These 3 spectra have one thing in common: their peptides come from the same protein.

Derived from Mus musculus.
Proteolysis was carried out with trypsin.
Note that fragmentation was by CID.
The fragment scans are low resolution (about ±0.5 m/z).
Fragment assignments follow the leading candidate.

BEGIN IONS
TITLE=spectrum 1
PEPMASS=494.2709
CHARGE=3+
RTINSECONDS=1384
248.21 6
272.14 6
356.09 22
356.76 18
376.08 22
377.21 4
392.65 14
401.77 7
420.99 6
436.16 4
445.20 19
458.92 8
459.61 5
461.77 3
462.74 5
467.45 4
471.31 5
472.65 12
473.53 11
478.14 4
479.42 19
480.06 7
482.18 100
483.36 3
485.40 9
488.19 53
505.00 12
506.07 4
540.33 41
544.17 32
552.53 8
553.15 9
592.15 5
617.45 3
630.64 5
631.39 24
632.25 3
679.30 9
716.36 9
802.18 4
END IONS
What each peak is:
m/z 376.08: y1+
m/z 592.15: y3+
m/z 679.30: y4+
m/z 802.18: b6+
m/z 401.77: b6++
m/z 445.20: b7++
m/z 553.15: b9++
m/z 392.65: b6-H2O++
m/z 436.16: b7-H2O++
m/z 544.17: b9-H2O++
m/z 505.00: y2+ or y8++
m/z 377.21: y1+ isotope
Best match: (tmt)-NQATSASSEK(tmt)
Match confidence: 0.99

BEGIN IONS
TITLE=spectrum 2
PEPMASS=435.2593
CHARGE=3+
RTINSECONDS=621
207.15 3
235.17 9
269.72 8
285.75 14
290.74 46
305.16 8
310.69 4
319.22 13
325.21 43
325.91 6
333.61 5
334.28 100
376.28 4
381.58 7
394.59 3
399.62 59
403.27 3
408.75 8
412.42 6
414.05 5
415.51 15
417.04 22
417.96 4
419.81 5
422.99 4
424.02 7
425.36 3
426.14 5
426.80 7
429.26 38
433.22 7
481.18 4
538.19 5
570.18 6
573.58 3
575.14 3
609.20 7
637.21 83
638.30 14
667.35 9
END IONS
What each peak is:
m/z 376.28: y1+
m/z 433.22: y2+
m/z 570.18: y3+
m/z 285.75: y3++
m/z 667.35: y4+
m/z 334.28: y4++
m/z 481.18: b3+
m/z 538.19: b4+
m/z 269.72: b4++
m/z 637.21: b5+
m/z 319.22: b5++
m/z 429.26: prec-H2O+++
m/z 638.30: b5+ isotope
Best match: (tmt)-GGHGVPHGK(tmt)
Match confidence: 0.98

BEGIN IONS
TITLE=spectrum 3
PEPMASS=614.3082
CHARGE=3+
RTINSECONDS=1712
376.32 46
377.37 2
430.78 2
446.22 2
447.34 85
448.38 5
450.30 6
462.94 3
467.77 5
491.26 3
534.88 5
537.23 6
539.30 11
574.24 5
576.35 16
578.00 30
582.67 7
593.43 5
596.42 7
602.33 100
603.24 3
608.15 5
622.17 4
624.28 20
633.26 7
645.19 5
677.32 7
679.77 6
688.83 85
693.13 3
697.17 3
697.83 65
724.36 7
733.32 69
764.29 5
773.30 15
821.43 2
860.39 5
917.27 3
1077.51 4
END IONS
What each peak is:
m/z 376.32: y1+
m/z 447.34: y2+
m/z 576.35: y3+
m/z 677.32: y4+
m/z 764.29: y5+
m/z 491.26: y7++
m/z 534.88: y8++
m/z 574.24: b3+
m/z 645.19: b4+
m/z 773.30: b6+
m/z 860.39: b7+
m/z 430.78: b7++
m/z 917.27: b8+
m/z 1077.51: b9+
m/z 539.30: b9++
m/z 633.26: b11++
m/z 697.83: b12++
m/z 733.32: b13++
m/z 624.28: b11-H2O++
m/z 688.83: b12-H2O++
m/z 377.37: y1+ isotope
m/z 448.38: y2+ isotope
Best match: (tmt)-SQEAGASGC(cam)STEAK(tmt)
Match confidence: 0.99

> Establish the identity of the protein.
Centrosomal protein of 170 kDa (Cep170, Q6A065).